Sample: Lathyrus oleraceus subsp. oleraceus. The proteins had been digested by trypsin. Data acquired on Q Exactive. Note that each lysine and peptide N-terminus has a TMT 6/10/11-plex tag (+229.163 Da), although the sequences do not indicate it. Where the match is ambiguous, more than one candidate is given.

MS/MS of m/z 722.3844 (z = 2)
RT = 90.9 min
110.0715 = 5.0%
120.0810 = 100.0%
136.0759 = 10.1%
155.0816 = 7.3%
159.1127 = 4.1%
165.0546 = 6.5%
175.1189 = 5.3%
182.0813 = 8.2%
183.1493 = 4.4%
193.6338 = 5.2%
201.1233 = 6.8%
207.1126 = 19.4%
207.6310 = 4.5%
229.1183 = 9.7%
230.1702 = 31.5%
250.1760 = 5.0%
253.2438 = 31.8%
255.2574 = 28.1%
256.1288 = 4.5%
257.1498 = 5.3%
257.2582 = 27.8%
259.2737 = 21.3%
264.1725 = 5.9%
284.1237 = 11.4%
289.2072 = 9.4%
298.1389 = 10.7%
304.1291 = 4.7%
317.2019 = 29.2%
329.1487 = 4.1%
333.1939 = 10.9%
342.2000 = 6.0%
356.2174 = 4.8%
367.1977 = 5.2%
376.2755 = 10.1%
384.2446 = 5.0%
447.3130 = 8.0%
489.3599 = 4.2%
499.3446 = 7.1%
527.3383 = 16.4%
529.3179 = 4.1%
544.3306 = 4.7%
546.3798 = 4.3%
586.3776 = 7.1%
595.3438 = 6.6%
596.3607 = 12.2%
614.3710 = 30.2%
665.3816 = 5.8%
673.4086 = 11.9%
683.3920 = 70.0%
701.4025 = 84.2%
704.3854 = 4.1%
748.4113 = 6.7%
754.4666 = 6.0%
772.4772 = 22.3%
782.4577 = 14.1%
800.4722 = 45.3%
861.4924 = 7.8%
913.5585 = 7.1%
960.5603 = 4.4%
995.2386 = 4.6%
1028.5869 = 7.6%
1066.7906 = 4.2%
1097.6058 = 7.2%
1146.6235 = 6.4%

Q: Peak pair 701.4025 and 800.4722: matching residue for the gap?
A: gap=99.0697; residue=valine (V); residue mass=99.0684

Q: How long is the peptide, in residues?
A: The peptide is 11 residues long.

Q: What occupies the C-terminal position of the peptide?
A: Tyrosine [Y].

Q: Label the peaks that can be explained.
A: 120.0810 imm F | 136.0759 imm Y | 182.0813 y1 | 201.1233 int LS | 229.1183 int LD | 230.1702 intact tag | 289.2072 a1 | 317.2019 b1 | 329.1487 y2 | 499.3446 a3 | 527.3383 b3 | 586.3776 a4 | 596.3607 b4-H2O | 614.3710 b4 | 673.4086 a5 | 683.3920 b5-H2O | 701.4025 b5 | 772.4772 a6 | 782.4577 b6-H2O | 800.4722 b6 | 913.5585 b7 | 1028.5869 b8 | 1097.6058 b9-H2O

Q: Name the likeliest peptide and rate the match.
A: SPLSSVLDSFY
How sure: very strong

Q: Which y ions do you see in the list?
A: y1 and y2.

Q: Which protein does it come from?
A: Convicilin (CVCA, P13915, Pisum sativum), residues 561 to 571; it is shared, with other genes numbering 1.